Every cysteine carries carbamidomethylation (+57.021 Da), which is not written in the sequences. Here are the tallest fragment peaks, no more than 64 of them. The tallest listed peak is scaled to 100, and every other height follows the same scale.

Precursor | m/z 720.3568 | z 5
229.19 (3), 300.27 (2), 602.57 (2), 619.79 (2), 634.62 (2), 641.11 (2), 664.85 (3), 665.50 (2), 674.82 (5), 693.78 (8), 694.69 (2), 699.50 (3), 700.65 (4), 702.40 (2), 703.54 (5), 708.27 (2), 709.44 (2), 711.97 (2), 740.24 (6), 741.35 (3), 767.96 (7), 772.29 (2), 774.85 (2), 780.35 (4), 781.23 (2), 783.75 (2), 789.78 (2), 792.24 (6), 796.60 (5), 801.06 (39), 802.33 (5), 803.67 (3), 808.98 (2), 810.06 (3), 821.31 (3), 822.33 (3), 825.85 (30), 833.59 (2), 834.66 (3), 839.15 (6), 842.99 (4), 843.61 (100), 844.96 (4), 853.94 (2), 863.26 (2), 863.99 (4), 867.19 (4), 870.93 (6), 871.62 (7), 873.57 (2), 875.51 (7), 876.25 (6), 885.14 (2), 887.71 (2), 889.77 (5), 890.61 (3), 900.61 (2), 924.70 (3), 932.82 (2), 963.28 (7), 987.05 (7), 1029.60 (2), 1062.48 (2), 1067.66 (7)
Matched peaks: 229.19: b2 | 300.27: b3 | 802.33: y7 | 825.85: y21+++
Shortlist:
#1 VEAVNQADAIIHDTESKLEEFKSQLPEEDANK (0.99)
Mass error: -0.2 ppm
Backbone bonds with an ion: 4 of 31
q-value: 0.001
Residues whose order the peaks leave open: V1-E2, V4-I11, H12-L25, P26-K32

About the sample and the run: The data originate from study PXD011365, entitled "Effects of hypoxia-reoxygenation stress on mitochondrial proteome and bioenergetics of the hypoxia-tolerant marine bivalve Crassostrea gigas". Species sampled: Magallana gigas. Cleaved with trypsin. The fragment scans are low resolution (about ±0.5 m/z).